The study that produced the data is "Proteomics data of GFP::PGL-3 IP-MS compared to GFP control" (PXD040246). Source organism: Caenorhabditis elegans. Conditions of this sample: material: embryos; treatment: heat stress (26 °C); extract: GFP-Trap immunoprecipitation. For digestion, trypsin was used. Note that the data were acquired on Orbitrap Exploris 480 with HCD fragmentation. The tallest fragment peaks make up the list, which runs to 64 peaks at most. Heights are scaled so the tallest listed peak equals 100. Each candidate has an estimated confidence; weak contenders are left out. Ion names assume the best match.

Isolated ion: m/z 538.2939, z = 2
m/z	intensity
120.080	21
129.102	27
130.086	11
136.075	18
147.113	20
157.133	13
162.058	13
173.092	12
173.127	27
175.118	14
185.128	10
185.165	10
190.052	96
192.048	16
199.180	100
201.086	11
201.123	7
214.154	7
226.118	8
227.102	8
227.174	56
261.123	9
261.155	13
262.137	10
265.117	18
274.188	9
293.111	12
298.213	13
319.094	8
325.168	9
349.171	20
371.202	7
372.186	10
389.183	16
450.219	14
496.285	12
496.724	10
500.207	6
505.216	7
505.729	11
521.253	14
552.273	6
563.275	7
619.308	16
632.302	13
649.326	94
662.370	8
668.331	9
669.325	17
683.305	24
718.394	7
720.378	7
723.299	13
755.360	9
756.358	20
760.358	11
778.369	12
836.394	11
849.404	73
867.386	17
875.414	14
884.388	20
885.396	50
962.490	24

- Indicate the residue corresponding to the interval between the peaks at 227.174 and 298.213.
  The peaks are 71.039 apart, matching alanine (A) with residue mass 71.037.

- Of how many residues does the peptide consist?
  It contains 9 residues.

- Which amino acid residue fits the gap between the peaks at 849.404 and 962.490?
  Taking the difference yields 113.086, in agreement with leucine or isoleucine (L/I), residue mass 113.084.

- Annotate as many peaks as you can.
  y1 +K 147.113
y2 +N 261.155
y4 +YQ 552.273
y5 +P 649.326
y5^2+ 325.168
y6 +E 778.369
y7 +A 849.404
y8 +L 962.490
b2 +IL 227.174
b3 +A 298.213
y1-18 129.102
y1-17 130.086
y3-18 371.202
y3-17 372.186
y5-17 632.302
y6-18 760.358
a2 199.180
internal-PYQ 389.183
imm. Y 136.075

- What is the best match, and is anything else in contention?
  ILAEPYQNK, 0.99

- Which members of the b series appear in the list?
  b2 and b3.

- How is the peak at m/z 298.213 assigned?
  m/z: 298.213 | Ion: b3 | Description: the first 3 residues (ILA), charge 1+

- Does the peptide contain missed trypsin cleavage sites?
  It has none.

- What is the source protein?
  Transmembrane GTPase fzo-1 (fzo-1, Q23424), residues 514 to 522.